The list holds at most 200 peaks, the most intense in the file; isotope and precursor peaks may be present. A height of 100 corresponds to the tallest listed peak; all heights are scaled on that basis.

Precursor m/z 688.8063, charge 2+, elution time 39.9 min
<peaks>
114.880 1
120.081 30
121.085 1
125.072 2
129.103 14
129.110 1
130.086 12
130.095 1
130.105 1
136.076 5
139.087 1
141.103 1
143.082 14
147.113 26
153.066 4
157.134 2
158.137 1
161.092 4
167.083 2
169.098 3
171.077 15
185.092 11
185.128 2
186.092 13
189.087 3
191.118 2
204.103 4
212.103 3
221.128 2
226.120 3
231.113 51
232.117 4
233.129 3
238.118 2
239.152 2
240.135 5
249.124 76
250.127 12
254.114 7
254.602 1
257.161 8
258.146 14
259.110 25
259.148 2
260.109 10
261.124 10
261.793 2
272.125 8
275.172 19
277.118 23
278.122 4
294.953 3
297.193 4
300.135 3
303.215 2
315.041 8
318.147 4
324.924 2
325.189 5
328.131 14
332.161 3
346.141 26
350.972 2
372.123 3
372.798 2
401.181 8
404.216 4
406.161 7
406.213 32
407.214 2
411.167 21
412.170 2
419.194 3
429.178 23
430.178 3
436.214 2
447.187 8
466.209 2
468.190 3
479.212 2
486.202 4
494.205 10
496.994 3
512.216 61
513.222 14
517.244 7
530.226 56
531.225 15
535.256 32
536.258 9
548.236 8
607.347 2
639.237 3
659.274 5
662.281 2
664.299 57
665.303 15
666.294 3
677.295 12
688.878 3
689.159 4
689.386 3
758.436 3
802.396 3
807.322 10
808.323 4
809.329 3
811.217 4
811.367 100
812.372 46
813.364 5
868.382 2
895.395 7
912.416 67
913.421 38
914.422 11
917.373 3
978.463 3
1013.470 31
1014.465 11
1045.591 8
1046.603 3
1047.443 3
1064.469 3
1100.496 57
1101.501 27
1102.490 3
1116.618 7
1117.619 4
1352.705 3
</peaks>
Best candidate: EFSTTFEEMQK 0.99
Mods: none | Molecular formula: C60H89N13O22S | Error: +1.1 ppm | Share of listed intensity explained: 61% | Species: Homo sapiens | Observed mass: 1375.598 Da
Fragment annotation: imm. F (120.081), imm. F iso1 (121.085), y1-H2O (129.103), y1-NH3 (130.086), y1 (147.113), internal-ST-CO (161.092), internal-ST-H2O (171.077), internal-ST (189.087), a2 (249.124), a2 iso1 (250.127), y2-H2O (257.161), y2-NH3 (258.146), b2-H2O (259.110), y2-NH3 iso1 (259.148), internal-MQ (260.109), y2 (275.172), b2 (277.118), b2 iso1 (278.122), b3-H2O (346.141), internal-FEE (406.161), y3 (406.213), y3 iso1 (407.214), b4-H2O (447.187), internal-TTFE (479.212), y4-H2O (517.244), y4 (535.256), y4 iso1 (536.258), b5-H2O (548.236), y5 (664.299), y5 iso1 (665.303), y6 (811.367), y6 iso1 (812.372), y7-NH3 (895.395), y7 (912.416), y7 iso1 (913.421), y7 iso2 (914.422), y8 (1013.470), y8 iso1 (1014.465), y9 (1100.496), y9 iso1 (1101.501)

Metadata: The sample was prepared from Homo sapiens. Fragmentation used: HCD.